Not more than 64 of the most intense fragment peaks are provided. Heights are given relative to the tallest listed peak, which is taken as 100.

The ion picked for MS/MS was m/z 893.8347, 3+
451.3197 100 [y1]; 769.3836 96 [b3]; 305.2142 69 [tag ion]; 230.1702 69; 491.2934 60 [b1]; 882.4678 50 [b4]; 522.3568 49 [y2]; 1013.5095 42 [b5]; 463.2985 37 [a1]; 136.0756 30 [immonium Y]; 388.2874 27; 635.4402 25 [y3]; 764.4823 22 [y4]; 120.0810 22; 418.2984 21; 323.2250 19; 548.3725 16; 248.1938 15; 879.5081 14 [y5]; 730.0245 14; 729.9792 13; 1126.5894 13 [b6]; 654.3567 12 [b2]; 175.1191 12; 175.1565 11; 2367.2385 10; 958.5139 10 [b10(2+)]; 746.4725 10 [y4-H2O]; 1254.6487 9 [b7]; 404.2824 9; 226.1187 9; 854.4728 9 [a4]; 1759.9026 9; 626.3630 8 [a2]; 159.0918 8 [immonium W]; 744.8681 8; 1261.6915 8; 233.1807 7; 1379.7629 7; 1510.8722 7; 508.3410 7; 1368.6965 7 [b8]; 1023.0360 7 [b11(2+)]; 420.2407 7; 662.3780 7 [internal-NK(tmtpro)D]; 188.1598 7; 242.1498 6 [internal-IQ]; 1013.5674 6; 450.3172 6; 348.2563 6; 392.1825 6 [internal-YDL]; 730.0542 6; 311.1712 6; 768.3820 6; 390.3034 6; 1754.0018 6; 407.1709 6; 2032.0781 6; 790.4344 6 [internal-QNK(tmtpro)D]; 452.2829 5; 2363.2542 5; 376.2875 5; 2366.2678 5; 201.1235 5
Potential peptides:
1. (tmtpro)-WYDLMIQNK(tmtpro)DELAK(tmtpro) - confident
Mods: a TMTpro tag on the N-terminus, a TMTpro tag on K9 and a TMTpro tag on K14; Molecular formula: C104[13C]21H198N22[15N]6O33S; Error: -3.8 ppm; Intensity explained: 63%; Organism: Rattus norvegicus; Measured neutral mass: 2678.482 Da; Stretches of unproven order: none

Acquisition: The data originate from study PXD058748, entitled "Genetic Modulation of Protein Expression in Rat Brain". The sample under study is from Rattus norvegicus. The sample: material: whole brain. Proteins were subjected to digestion with trypsin. Which instrument and fragmentation? Orbitrap Fusion and HCD.